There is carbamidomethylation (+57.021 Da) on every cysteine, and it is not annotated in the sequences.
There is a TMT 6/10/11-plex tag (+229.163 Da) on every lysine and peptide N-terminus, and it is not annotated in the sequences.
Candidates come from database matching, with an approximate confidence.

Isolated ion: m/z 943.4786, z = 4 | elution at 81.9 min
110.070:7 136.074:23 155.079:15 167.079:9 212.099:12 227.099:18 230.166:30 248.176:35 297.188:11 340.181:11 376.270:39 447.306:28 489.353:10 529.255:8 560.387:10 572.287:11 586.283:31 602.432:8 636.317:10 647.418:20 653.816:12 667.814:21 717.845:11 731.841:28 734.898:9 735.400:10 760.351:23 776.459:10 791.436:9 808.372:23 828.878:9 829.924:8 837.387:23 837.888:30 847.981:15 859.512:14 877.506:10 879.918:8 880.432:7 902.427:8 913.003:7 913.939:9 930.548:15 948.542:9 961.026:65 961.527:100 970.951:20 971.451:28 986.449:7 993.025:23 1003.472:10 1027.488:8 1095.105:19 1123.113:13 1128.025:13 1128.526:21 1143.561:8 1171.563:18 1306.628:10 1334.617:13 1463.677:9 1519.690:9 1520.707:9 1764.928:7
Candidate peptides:
#1 EREEETPAYQGPGIPELLSPM(+15.99)RDAPCLLK, probability 0.90
Monoisotopic mass: 3769.9425 Da; Mass error: -15.2 ppm; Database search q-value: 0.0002; Taxon: Mus musculus; Observed mass: 3769.885 Da
Annotation:
* 136.074 = immonium Y
* 212.099 = int(GPG)
* 230.166 = whole tag
* 340.181 = int(IPE)
* 376.270 = y1
* 489.353 = y2
* 586.283 = b8^2
* 602.432 = y3
* 667.814 = b9^2
* 731.841 = b10^2
* 760.351 = b11^2
* 828.878 = b13-NH3^2
* 837.387 = b13^2
* 837.888 = b13^2 isotope
* 859.512 = y5
* 902.427 = b5
* 930.548 = y6
* 961.026 = y15-CH4SO^2
* 961.527 = y15-CH4SO^2 isotope
* 986.449 = b6-NH3
* 993.025 = y15^2
* 1003.472 = b6
* 1143.561 = a8
* 1171.563 = b8
* 1306.628 = a9
* 1334.617 = b9
* 1519.690 = b11

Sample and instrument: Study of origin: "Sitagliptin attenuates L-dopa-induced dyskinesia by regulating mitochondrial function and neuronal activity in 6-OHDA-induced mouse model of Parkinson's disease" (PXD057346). Sample from Mus musculus. Conditions of this sample: run type: fraction series; material: striatum; mixed conditions: vehicle + L-dopa and sitagliptin + L-dopa; fraction: fraction 05. Digestion of the proteins employed trypsin. Mass spectrometer Orbitrap Exploris 240, fragmentation HCD.